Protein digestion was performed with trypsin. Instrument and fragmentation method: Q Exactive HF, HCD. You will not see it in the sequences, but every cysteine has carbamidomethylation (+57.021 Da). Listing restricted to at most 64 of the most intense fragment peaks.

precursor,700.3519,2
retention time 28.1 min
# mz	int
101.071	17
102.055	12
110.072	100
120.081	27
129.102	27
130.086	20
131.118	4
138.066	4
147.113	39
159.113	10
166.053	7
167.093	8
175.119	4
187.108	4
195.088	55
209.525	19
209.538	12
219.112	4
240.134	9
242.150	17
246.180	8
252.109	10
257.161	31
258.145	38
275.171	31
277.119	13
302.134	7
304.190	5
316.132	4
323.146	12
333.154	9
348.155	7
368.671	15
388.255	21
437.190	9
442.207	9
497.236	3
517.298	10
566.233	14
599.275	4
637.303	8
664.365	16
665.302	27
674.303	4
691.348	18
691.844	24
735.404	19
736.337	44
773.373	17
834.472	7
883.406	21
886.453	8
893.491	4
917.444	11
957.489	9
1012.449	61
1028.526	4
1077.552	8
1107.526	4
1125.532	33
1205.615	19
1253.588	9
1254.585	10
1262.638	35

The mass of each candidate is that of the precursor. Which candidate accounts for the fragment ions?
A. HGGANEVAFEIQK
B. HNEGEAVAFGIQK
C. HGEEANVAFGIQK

A = HGGANEVAFEIQK. Matched fragment ions of the b and y series: 24 for A, 8 for B and 9 for C.

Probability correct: 0.99
Marked peaks: 101.07 = imm Q | 102.06 = imm E | 110.07 = imm H | 120.08 = imm F | 129.10 = y1-H2O | 130.09 = y1-NH3 | 147.11 = y1 | 167.09 = a2 | 195.09 = b2 | 219.11 = int(AF) | 242.15 = int(IQ) | 252.11 = b3 | 257.16 = y2-H2O | 258.15 = y2-NH3 | 275.17 = y2 | 277.12 = int(FE) | 323.15 = b4 | 333.15 = b7²⁺ | 348.16 = int(AFE) | 368.67 = b8²⁺ | 388.26 = y3 | 437.19 = b5 | 442.21 = b9²⁺ | 517.30 = y4 | 566.23 = b6 | 637.30 = a7 | 664.37 = y5 | 665.30 = b7 | 691.35 = parent-H2O²⁺ | 691.84 = parent-NH3²⁺ | 735.40 = y6 | 736.34 = b8 | 834.47 = y7 | 883.41 = b9 | 1012.45 = b10 | 1077.55 = y9 | 1107.53 = b11-H2O | 1125.53 = b11 | 1205.62 = y11 | 1253.59 = b12 | 1254.59 = b12 13C | 1262.64 = y12